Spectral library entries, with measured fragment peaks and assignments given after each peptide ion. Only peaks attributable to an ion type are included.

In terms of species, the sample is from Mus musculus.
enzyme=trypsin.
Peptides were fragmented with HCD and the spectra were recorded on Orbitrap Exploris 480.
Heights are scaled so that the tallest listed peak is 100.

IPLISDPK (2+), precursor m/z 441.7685
#1 mz: 129.102 abundance: 21 annotation: y1-H2O+
#2 mz: 130.086 abundance: 9 annotation: y1-NH3+
#3 mz: 147.113 abundance: 23 annotation: y1+
#4 mz: 183.149 abundance: 14 annotation: a2+
#5 mz: 211.144 abundance: 25 annotation: b2+
#6 mz: 226.155 abundance: 11 annotation: y2-H2O+
#7 mz: 244.166 abundance: 100 annotation: y2+
#8 mz: 298.140 abundance: 3 annotation: internal-ISD-H2O
#9 mz: 316.149 abundance: 3 annotation: internal-ISD
#10 mz: 324.228 abundance: 14 annotation: b3+
#11 mz: 385.226 abundance: 9 annotation: y7++
#12 mz: 409.318 abundance: 2 annotation: a4+
#13 mz: 437.314 abundance: 3 annotation: b4+
#14 mz: 446.225 abundance: 3 annotation: y4+
#15 mz: 526.288 abundance: 39 annotation: internal-PLISD
#16 mz: 559.311 abundance: 9 annotation: y5+
#17 mz: 639.371 abundance: 14 annotation: b6+
#18 mz: 672.391 abundance: 14 annotation: y6+
#19 mz: 769.445 abundance: 16 annotation: y7+
Conf.: very high

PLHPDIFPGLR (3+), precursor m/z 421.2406
#1 mz: 110.072 abundance: 19 annotation: immonium H
#2 mz: 120.081 abundance: 100 annotation: immonium F
#3 mz: 175.119 abundance: 10 annotation: y1+
#4 mz: 213.087 abundance: 3 annotation: internal-PD
#5 mz: 221.643 abundance: 30 annotation: y4++
#6 mz: 251.151 abundance: 3 annotation: internal-LH
#7 mz: 280.646 abundance: 28 annotation: b5++
#8 mz: 326.173 abundance: 4 annotation: internal-PDI
#9 mz: 345.226 abundance: 12 annotation: y3+
#10 mz: 348.202 abundance: 14 annotation: b3+
#11 mz: 425.248 abundance: 7 annotation: y4-NH3+
#12 mz: 442.278 abundance: 83 annotation: y4+
#13 mz: 560.281 abundance: 24 annotation: b5+
#14 mz: 589.347 abundance: 9 annotation: y5+
#15 mz: 645.370 abundance: 10 annotation: a6+
#16 mz: 673.370 abundance: 21 annotation: b6+
Conf.: very high

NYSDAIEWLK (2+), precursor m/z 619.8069
#1 mz: 129.103 abundance: 14 annotation: y1-H2O+
#2 mz: 130.086 abundance: 8 annotation: y1-NH3+
#3 mz: 136.076 abundance: 54 annotation: immonium Y
#4 mz: 147.113 abundance: 18 annotation: y1+
#5 mz: 159.092 abundance: 11 annotation: immonium W
#6 mz: 250.119 abundance: 100 annotation: a2+
#7 mz: 260.198 abundance: 8 annotation: y2+
#8 mz: 261.087 abundance: 7 annotation: b2-NH3+
#9 mz: 278.114 abundance: 19 annotation: b2+
#10 mz: 314.172 abundance: 5 annotation: internal-AIE
#11 mz: 365.144 abundance: 4 annotation: b3+
#12 mz: 429.211 abundance: 6 annotation: internal-IEW
#13 mz: 446.278 abundance: 15 annotation: y3+
#14 mz: 557.314 abundance: 4 annotation: y4-H2O+
#15 mz: 575.321 abundance: 14 annotation: y4+
#16 mz: 688.404 abundance: 12 annotation: y5+
#17 mz: 759.440 abundance: 15 annotation: y6+
#18 mz: 874.465 abundance: 26 annotation: y7+
#19 mz: 943.482 abundance: 7 annotation: y8-H2O+
#20 mz: 961.500 abundance: 88 annotation: y8+
#21 mz: 1124.555 abundance: 5 annotation: y9+
Conf.: very high